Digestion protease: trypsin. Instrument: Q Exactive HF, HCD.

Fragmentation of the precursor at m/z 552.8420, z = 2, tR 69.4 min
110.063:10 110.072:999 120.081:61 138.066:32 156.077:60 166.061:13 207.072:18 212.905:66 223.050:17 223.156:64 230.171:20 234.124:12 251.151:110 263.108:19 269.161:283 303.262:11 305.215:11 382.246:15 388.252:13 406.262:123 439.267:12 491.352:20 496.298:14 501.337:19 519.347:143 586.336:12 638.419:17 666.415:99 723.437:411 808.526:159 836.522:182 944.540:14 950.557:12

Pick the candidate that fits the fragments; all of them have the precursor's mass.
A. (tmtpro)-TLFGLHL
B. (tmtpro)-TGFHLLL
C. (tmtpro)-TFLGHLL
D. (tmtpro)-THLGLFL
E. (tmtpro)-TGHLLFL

Option: A; peptide: (tmtpro)-TLFGLHL. In terms of matched b and y ions, the counts are 9 for A, 1 for B, 5 for C, 1 for D and 1 for E.

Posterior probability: 98%
What each peak is:
m/z 110.072: imm H
m/z 120.081: imm F
m/z 251.151: y2-H2O
m/z 269.161: y2
m/z 305.215: intact tag
m/z 382.246: y3
m/z 406.262: b1
m/z 439.267: y4
m/z 491.352: a2
m/z 501.337: b2-H2O
m/z 519.347: b2
m/z 586.336: y5
m/z 638.419: a3
m/z 666.415: b3
m/z 723.437: b4
m/z 808.526: a5
m/z 836.522: b5